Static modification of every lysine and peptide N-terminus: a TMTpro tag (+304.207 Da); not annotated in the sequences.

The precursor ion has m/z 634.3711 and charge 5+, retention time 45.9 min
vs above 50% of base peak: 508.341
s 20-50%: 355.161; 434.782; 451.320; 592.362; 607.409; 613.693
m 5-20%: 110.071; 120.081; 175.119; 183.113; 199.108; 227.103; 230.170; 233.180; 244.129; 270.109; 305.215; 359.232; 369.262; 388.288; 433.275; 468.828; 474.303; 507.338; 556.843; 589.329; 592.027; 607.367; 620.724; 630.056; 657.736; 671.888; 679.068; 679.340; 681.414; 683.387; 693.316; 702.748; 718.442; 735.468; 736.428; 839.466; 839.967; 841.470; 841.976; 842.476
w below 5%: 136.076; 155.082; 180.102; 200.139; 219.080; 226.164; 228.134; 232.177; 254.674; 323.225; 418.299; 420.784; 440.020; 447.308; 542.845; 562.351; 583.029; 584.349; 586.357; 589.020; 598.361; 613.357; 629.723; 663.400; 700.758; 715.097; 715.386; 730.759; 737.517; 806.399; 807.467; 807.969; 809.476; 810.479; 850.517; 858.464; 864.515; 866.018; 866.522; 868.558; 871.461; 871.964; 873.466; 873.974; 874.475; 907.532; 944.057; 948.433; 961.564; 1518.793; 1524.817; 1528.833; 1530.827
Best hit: KMPFTEKIM[Oxidation]ATPEQVGK (0.99)
Mods: oxidation on M9
Elemental formula: C118[13C]28H243N25[15N]8O38S2
Error: -1.6 ppm
Bond coverage: 15 of 16
Protein's organism: Homo sapiens
Precursor neutral mass: 3166.819 Da
Order not shown by the fragments: P3-F4
Peak labels: 120.081 (F immonium), 199.108 (internal TP), 200.139 (internal QV-CO), 219.080 (internal M[Oxidation]A), 226.164 (y_1++), 227.103 (internal PE), 228.134 (internal QV), 254.674 (y_2++), 305.215 (whole tag), 355.161 (internal PEQ), 369.262 (b_1++), 434.782 (b_2++), 451.320 (y_1), 474.303 (b_3-H2O++), 508.341 (y_2), 556.843 (b_4++), 562.351 (internal EK), 592.362 (b_7+++), 598.361 (b_5-H2O++), 607.367 (b_5++), 607.409 (y_3), 630.056 (b_8+++), 663.400 (internal TEK), 671.888 (b_6++), 679.068 (b_9+++), 702.748 (b_10+++), 718.442 (y_4-NH3), 735.468 (y_4), 736.428 (b_11+++), 737.517 (b_1), 864.515 (y_5), 868.558 (b_2), 961.564 (y_6)

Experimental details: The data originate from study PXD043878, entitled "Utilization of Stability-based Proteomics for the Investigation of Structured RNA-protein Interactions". Sample: Homo sapiens. Digested with trypsin. Spectra were recorded on Orbitrap Exploris 480 using HCD fragmentation.